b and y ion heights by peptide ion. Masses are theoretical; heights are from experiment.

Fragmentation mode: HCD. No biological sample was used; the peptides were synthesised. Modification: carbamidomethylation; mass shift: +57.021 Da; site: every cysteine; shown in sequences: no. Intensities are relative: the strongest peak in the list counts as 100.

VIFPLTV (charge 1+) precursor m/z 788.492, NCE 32
213.16 39 b2
219.13 35 y2
332.22 8 y3
360.23 8 b3
429.27 100 y4
457.28 10 b4
570.36 2 b5
576.34 38 y5
671.41 2 b6

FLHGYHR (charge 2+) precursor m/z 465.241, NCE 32
175.12 21 y1
261.16 3 b2
335.16 100 y5^2
391.71 12 y6^2
398.22 8 b3
475.24 6 y3
532.26 54 y4
669.32 39 y5
782.41 1 y6

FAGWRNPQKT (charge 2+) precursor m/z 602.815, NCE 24
120.07 6 y1
219.11 57 b2
248.16 72 y2
276.13 14 b3
366.68 3 b6^2
376.22 2 y3
415.21 6 b7^2
462.21 6 b4
465.25 12 y7^2
473.27 21 y4
479.24 23 b8^2
493.76 54 y8^2
529.28 32 y9^2
543.29 100 b9^2
587.31 7 y5
618.31 17 b5
732.36 39 b6
743.42 12 y6
829.41 4 b7
929.50 10 y7
957.47 99 b8
986.52 25 y8
1057.55 3 y9
1085.56 2 b9

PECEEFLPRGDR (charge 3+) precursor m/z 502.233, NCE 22
175.12 6 y1
227.10 21 b2
300.66 1 y5^2
357.21 3 y6^2
387.13 5 b3
430.74 14 y7^2
495.26 5 y8^2
559.78 11 y9^2
639.80 100 y10^2
645.22 3 b5
665.79 6 b11^2
704.32 58 y11^2
792.29 2 b6

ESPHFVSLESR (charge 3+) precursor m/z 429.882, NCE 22
175.12 2 y1
196.10 3 y3^2
217.08 3 b2
252.64 15 y4^2
262.15 32 y2
296.16 9 y5^2
391.19 100 y3
487.76 6 y8^2
504.28 35 y4
536.28 25 y9^2
579.80 3 y10^2
591.31 44 y5
598.26 2 b5
690.38 2 y6
697.33 1 b6
784.36 2 b7
837.45 3 y7

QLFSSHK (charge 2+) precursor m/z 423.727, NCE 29
147.11 53 y1
242.15 7 b2
284.17 28 y2
303.16 29 y5^2
350.67 5 b6^2
371.20 22 y3
458.24 86 y4
605.30 100 y5
700.34 15 b6
718.39 16 y6

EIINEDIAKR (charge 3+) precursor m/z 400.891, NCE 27
175.12 20 y1
243.13 4 b2
244.17 4 y4^2
301.68 6 y5^2
303.21 4 y2
366.21 14 y6^2
374.25 15 y3
423.23 100 y7^2
479.77 51 y8^2
487.34 17 y4
536.31 2 y9^2
599.30 2 b5
602.36 30 y5
731.40 18 y6
827.41 2 b7
845.45 14 y7

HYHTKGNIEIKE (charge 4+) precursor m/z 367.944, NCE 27
148.06 14 y1
219.60 9 b3^2
276.16 74 y2
280.14 2 b7^3
301.13 25 b2
316.19 4 y5^2
334.17 7 b5^2
360.85 2 b9^3
362.68 19 b6^2
389.24 54 y3
419.70 100 b7^2
438.19 8 b3
441.24 5 b11^3
476.24 36 b8^2
518.28 32 y4
539.24 6 b4
540.76 8 b9^2
667.33 3 b5
724.35 7 b6
838.40 3 b7

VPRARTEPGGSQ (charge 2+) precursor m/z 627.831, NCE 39
147.08 61 y1
197.13 7 b2
234.11 34 y2
291.13 9 y3
341.21 5 b6^2
348.15 5 y4
353.23 11 b3
405.73 63 b7^2
445.20 100 y5
482.77 8 b9^2
511.28 9 b10^2
529.77 11 y10^2
554.80 25 b11^2
578.30 30 y11^2
580.37 6 b5
810.46 9 b7
831.40 4 y8
902.43 24 y9

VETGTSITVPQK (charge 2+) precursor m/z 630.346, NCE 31
147.11 27 y1
229.12 55 b2
275.17 4 y2
330.17 6 b3
372.22 100 y3
471.29 11 y4
488.24 2 b5
572.34 16 y5
685.42 12 y6
772.46 20 y7
873.50 9 y8
930.53 17 y9
1031.57 40 y10